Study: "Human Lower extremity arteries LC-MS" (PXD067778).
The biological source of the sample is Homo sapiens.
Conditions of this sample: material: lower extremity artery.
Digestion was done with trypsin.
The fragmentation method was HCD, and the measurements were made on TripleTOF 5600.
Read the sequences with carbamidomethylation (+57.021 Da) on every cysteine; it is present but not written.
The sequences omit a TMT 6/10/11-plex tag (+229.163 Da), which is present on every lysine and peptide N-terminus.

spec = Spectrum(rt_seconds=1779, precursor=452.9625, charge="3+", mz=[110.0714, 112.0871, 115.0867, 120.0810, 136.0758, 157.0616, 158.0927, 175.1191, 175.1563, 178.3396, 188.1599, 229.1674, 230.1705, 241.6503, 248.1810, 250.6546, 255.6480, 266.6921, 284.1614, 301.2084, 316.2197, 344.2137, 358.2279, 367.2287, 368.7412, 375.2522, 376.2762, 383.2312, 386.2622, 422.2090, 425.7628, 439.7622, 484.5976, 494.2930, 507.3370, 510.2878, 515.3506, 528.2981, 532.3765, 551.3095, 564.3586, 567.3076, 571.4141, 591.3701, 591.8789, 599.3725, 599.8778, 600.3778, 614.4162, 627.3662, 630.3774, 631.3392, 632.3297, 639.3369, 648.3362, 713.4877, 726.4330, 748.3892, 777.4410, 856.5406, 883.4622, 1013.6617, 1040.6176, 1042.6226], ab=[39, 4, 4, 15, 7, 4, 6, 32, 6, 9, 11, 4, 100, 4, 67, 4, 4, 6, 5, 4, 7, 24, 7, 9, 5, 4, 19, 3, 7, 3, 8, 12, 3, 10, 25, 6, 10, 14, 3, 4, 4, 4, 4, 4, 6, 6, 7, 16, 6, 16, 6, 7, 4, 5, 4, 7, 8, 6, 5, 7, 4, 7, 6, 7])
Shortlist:
1. NPSVVVKR, very strong
PTMs: only the fixed ones | Formula: C55[13C]8H111N15[15N]2O15 | Mass error: +0.2 ppm | Intensity explained: 45% | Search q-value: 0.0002 | Taxon: Homo sapiens | Order taken from the database: P2-S3
Matched peaks: 175.1191 y1; 532.3765 y2; 266.6921 y2^2; 1013.6617 y7; 507.3370 y7^2; 344.2137 b1; 528.2981 b3; 627.3662 b4; 726.4330 b5; 591.8789 b7^2; 158.0927 y1-NH3; 515.3506 y2-NH3; 614.4162 y3-NH3; 713.4877 y4-NH3; 510.2878 b3-H2O; 316.2197 a1; 599.3725 a4; 284.1614 PSV internal; 383.2312 PSVV internal; 112.0871 imm R-NH3; 230.1705 whole tag